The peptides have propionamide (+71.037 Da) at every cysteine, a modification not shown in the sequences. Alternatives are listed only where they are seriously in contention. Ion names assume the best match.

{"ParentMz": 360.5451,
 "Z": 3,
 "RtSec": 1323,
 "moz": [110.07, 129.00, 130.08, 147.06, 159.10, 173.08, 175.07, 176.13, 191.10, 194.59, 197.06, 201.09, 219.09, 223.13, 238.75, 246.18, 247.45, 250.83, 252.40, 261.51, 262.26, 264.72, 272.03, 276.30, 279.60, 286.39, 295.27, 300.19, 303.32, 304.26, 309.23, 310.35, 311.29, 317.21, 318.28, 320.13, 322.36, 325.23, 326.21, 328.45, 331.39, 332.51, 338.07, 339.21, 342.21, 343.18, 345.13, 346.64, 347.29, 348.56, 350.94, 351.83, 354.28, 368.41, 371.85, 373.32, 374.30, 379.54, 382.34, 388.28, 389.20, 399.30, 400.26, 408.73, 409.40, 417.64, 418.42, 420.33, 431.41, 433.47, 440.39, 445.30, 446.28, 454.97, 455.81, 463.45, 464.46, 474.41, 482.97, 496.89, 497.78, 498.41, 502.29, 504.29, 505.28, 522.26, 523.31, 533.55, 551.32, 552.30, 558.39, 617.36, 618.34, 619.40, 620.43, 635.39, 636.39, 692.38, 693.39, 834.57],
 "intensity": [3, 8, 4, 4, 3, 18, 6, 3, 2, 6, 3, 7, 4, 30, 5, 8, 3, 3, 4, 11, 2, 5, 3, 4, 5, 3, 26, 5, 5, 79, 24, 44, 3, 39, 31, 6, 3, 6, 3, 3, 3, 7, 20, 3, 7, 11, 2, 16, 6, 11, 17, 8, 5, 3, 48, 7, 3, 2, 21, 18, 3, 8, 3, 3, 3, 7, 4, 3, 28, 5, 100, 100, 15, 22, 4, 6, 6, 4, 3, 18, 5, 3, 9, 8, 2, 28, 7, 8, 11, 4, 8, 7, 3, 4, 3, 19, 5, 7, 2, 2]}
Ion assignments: 147.06 -> y1 +K, 246.18 -> y2 +V, 317.21 -> y3 +A, 388.28 -> y4 +A, 445.30 -> y5 +G, 223.13 -> y5++, 558.39 -> y6 +L, 371.85 -> y8++ +PS, 440.39 -> y9++ +H, 496.89 -> y10++ +I, 201.09 -> b2 +SI, 522.26 -> b5 +HPS, 261.51 -> b5++, 635.39 -> b6 +L, 692.38 -> b7 +G, 346.64 -> b7++, 382.34 -> b8++ +A, 431.41 -> y9-H2O++, 320.13 -> b3-H2O, 309.23 -> b6-H2O++, 173.08 -> a2, 338.07 -> b3 or b7-H2O++, 110.07 -> H immonium, 389.20 -> y4 isotope, 446.28 -> y5 isotope, 523.31 -> b5 isotope, 636.39 -> b6 isotope, 693.39 -> b7 isotope
Match: SIHPSLGAAVK [99%]
PTMs: none
Formula: C48H82N14O14
Monoisotopic mass: 1078.6135 Da
Mass error: -0.0 ppm
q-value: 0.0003
Neutral mass: 1078.613 Da

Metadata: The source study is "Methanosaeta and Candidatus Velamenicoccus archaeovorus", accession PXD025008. Conditions of this sample: run type: fraction series; organism: Methanosaeta and Candidatus Velamenicoccus archaeovorus (enrichment culture); material: cells; medium: methanogenic medium with limonene as carbon source; extract: 10 000 S pellet (10kS cells); fraction: gel slice 10. Digested with trypsin. Mass spectrometer LTQ Orbitrap Velos, fragmentation CID. Low-resolution MS/MS; allow 0.5 m/z on fragment masses.